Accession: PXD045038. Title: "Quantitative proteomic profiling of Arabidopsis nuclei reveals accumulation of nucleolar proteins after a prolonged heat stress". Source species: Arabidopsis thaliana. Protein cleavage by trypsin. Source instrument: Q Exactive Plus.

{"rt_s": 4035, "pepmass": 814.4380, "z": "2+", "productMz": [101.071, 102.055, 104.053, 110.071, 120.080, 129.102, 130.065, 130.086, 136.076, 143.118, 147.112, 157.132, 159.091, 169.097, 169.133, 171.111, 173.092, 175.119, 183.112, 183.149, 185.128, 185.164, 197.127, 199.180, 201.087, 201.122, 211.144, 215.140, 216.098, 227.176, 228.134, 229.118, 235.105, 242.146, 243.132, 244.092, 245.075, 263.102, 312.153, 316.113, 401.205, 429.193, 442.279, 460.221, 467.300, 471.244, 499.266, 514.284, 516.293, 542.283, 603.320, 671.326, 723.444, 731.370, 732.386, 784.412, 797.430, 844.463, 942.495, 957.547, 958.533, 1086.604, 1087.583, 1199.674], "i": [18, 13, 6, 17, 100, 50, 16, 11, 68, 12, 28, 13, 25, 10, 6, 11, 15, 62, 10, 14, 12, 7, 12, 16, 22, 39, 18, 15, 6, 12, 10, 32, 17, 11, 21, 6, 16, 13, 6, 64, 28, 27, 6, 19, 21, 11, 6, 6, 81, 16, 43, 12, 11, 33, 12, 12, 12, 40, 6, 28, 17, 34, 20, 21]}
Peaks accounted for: 175.119 y1, 516.293 y4, 603.320 y5, 731.370 y6, 844.463 y7, 957.547 y8, 1086.604 y9, 1199.674 y10, 201.087 b2, 316.113 b3, 429.193 b4, 542.283 b5, 671.326 b6, 784.412 b7, 499.266 y4-NH3, 173.092 a2, 401.205 a4, 514.284 a5, 199.180 int(IL-CO), 201.122 int(DI-CO), 215.140 int(LE-CO), 216.098 int(QS), 227.176 int(IL), 229.118 int(DI), 243.132 int(LE), 245.075 int(ED), 471.244 int(EDIL), 101.071 immonium Q, 102.055 immonium E, 120.080 immonium F
Peptide: AEDILELLQSPPFR
Conf.: 99%
PTMs: none
Molecular formula: C74H118N18O23
Theoretical neutral mass: 1626.8617 Da
Error: -0.2 ppm
Intensity explained: 62%
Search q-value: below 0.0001
Neutral mass: 1626.861 Da
Order not fixed by the main ion series: A1-E2, P11-F13